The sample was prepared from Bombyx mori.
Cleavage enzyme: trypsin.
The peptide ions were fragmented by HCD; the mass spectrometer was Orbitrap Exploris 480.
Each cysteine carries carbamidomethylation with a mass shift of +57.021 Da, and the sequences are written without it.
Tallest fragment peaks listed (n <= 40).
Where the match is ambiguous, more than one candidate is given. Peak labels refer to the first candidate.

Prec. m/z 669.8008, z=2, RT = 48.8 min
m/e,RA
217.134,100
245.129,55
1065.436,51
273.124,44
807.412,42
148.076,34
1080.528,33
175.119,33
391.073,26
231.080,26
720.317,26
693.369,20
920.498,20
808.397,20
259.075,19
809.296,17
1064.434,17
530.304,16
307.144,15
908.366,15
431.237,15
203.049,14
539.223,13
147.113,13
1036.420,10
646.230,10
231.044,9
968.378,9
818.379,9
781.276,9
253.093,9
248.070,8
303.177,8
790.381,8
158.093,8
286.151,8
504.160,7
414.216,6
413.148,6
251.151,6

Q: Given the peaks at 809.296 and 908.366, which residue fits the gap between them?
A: The distance between the peaks is 99.070, which fits the residue mass of valine (V), 99.068.

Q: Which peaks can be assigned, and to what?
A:
175.12,y1
303.18,y2
431.24,y3
530.30,y4
693.37,y5
807.41,y6
920.50,y7
1080.53,y8
259.08,b2
646.23,b5
809.30,b6
908.37,b7
1036.42,b8
158.09,y1-NH3
286.15,y2-NH3
790.38,y6-NH3
231.08,a2

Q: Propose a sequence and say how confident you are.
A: M(ox)E(-h2o)CLNYVQQR (prob. 90%)

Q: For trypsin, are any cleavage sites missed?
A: Count: 0.